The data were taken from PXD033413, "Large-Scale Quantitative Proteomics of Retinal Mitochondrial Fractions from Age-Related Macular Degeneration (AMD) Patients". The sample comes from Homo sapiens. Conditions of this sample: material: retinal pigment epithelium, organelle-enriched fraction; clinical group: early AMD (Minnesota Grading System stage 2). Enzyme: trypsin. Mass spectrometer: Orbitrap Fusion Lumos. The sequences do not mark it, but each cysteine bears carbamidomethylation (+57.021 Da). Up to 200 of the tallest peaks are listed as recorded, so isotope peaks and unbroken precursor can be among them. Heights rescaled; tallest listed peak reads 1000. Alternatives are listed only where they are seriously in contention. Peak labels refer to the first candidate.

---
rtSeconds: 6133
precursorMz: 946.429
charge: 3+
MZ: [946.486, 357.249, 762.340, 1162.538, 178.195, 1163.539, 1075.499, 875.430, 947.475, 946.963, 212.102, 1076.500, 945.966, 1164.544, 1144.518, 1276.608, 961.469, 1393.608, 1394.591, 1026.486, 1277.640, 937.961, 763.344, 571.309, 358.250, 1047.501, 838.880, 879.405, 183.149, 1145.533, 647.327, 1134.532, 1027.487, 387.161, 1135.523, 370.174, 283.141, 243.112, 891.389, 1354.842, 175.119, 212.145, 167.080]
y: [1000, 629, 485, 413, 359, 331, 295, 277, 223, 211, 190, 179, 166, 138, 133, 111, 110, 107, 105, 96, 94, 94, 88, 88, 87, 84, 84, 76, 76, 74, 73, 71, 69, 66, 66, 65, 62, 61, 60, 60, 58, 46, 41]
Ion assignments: 212.102 is int(PN), 283.141 is int(PNA), 357.249 is y(3), 358.250 is y(3)+i, 370.174 is int(SPNA), 387.161 is b(3), 647.327 is b(5), 762.340 is b(6), 763.344 is b(6)+i, 875.430 is b(7), 961.469 is y(8), 1075.499 is b(9), 1076.500 is b(9)+i, 1144.518 is b(10)-H2O, 1162.538 is b(10), 1163.539 is b(10)+i, 1164.544 is b(10)+2i, 1393.608 is y(12)
Top candidate: RDDFLDLAESPNASDTECSDEIPLK (confidence 90%)
Mods: only the fixed ones | Monoisotopic mass: 2836.2709 Da | Matched intensity: 52% | Backbone bonds with an ion: 9 of 24 | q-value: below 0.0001 | Organism: Homo sapiens | Neutral mass: 2836.265 Da